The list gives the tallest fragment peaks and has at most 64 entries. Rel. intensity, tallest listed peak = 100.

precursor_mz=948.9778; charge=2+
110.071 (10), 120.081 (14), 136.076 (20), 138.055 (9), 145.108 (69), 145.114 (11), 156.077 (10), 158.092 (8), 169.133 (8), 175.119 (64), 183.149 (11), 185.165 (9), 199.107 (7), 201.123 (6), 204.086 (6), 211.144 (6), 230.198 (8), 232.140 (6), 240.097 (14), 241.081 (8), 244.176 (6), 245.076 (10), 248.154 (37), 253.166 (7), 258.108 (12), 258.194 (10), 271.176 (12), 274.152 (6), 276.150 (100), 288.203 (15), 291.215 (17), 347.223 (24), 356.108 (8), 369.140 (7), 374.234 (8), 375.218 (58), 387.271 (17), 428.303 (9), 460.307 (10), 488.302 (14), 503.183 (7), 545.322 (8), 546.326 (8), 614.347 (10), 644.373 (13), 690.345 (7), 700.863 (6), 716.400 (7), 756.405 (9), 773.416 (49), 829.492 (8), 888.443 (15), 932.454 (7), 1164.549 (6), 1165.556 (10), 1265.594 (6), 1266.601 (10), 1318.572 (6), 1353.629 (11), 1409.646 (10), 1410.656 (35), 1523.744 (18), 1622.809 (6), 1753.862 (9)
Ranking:
#1 [iTRAQ4plex]-MVLGSTFEDEQEVIR (prob. 0.99)
PTMs: an iTRAQ 4-plex tag on the N-terminus
Theoretical neutral mass: 1895.9421 Da
Error: -0.5 ppm
Backbone bonds with an ion: 12 of 14
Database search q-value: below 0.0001
Source protein: Cytochrome P450 20A1 (Cyp20a1, Q8BKE6)
Protein positions: 179-193
Species: Mus musculus
Fragment annotation: imm(F) (120.08); whole tag (145.11); y1-17 (158.09); y1 (175.12); EQ-18 internal (240.10); ED internal (245.08); a1 (248.15); EQ internal (258.11); y2-17 (271.18); b1 (276.15); y2 (288.20); a2 (347.22); b2 (375.22); y3 (387.27); a3 (460.31); b3 (488.30); b4 (545.32); b5-18 (614.35); y5 (644.37); y6 (773.42); y7 (888.44); y9 (1164.55); y10 (1265.59); y12 (1409.65)

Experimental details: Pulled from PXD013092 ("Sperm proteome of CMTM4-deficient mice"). Sample from Mus musculus. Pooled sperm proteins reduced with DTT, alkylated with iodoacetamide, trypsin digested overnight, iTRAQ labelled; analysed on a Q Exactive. Recorded for this sample: material: sperm; itraq mix: Cmtm4 knockout and wild type. Protease for the digest: trypsin. What were the spectra measured on? Q Exactive.